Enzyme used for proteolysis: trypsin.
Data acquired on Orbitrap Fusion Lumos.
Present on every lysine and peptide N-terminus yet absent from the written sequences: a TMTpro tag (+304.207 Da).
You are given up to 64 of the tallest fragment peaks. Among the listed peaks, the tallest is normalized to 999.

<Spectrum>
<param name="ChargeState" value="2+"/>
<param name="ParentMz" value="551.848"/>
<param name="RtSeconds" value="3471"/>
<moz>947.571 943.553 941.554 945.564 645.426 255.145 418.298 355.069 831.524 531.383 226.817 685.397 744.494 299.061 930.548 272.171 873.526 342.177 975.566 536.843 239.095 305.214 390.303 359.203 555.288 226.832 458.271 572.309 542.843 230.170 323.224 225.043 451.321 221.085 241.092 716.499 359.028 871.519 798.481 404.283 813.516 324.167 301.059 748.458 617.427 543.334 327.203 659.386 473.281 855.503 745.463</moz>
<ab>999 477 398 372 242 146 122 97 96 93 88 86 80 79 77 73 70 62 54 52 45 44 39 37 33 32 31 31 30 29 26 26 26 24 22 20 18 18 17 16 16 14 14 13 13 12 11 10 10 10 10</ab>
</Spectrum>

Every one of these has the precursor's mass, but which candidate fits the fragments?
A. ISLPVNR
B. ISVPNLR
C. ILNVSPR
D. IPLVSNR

Option C. Per candidate, the matched b and y ions number 2 for A, 2 for B, 10 for C and 2 for D.

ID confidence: 98%
Assignments: {"y2": 272.171, "y3": 359.203, "y4": 458.271, "y5": 572.309, "y6": 685.397, "b1": 418.298, "b2": 531.383, "b3": 645.426, "b4": 744.494, "b5": 831.524, "y2-NH3": 255.145, "y3-NH3": 342.177, "y5-NH3": 555.288, "b5-H2O": 813.516, "a1": 390.303, "a3": 617.427, "a4": 716.499, "prec-H2O 2+": 542.843, "prec-NH3 2+": 543.334, "int LNV": 327.203, "cleaved tag": 305.214}